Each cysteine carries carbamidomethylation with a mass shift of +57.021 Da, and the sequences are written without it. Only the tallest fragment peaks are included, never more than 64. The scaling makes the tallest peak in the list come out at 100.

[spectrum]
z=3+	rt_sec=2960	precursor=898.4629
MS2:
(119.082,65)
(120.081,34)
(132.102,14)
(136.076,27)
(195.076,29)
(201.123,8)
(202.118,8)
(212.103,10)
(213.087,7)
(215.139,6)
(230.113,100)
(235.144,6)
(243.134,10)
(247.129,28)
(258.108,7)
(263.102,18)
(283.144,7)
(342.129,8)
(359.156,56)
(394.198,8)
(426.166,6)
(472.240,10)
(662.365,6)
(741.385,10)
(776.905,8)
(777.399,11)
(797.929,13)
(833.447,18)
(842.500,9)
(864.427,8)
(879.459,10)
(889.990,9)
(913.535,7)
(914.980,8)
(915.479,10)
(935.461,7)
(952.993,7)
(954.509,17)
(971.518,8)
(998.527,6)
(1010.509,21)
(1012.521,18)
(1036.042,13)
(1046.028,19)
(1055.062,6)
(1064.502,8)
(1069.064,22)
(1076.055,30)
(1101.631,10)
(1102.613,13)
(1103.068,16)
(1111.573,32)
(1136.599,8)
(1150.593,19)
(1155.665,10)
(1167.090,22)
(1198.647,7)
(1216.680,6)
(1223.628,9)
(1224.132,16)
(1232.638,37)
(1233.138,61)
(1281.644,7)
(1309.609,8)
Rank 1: TQEIAPIQLRPHPHEFELYFDL
Certainty: good, 90%
Modified residues: none | Molecular formula: C126H185N31O35 | Monoisotopic mass: 2692.3649 Da | Error: +0.7 ppm | Share of listed intensity explained: 58% | Backbone bonds with an ion: 10 of 21 | Organism: Streptomyces albidoflavus
Marked peaks: [(120.081, "imm(F)"), (132.102, "y1+"), (136.076, "imm(Y)"), (202.118, "a2+"), (212.103, "b2-H2O+"), (213.087, "b2-NH3+"), (230.113, "b2+"), (247.129, "y2+"), (258.108, "QE internal"), (263.102, "FD internal"), (342.129, "b3-NH3+"), (359.156, "b3+"), (394.198, "y3+"), (426.166, "YFD internal"), (472.240, "b4+"), (1012.521, "b17++"), (1069.064, "b18++"), (1076.055, "y17++"), (1103.068, "y18-NH3++"), (1111.573, "y18++"), (1150.593, "b19++"), (1223.628, "y20-H2O++"), (1224.132, "b20++"), (1232.638, "y20++"), (1233.138, "y20++ 13C"), (1281.644, "b21++"), (1309.609, "y10+")]
Probably co-isolated: IENQEGLNNFDEILEASDGIM(+15.99)VAR, 3+, precursor 898.43. Ions: b2+ 243.134, y6+ 662.365, y8+ 864.427, y9+ 935.461, y10+ 1064.502

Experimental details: Proteolysis was carried out with trypsin. Run on Orbitrap Exploris 480, fragmented with HCD.